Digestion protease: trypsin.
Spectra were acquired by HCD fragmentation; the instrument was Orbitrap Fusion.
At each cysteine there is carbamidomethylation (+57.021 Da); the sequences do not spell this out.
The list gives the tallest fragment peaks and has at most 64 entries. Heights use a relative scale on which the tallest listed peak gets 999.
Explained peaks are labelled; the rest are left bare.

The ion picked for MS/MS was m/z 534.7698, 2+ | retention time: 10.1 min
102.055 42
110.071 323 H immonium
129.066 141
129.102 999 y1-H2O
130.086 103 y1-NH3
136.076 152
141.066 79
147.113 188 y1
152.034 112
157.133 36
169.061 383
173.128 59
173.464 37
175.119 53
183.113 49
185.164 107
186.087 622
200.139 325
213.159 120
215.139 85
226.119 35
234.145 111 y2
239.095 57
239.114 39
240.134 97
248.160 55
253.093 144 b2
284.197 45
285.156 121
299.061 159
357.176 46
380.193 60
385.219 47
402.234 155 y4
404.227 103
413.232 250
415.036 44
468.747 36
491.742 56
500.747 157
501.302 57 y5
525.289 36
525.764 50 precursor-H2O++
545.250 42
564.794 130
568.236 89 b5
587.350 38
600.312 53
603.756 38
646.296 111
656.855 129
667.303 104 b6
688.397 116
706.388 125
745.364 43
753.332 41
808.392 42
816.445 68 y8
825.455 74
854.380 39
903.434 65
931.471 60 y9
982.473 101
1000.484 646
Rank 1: HDTVDVPASK
Probability: 0.99
Modifications: none | Calculated mass: 1067.5247 Da | Mass error: +0.3 ppm | Order not fixed by the main ion series: T3-D5, P7-A8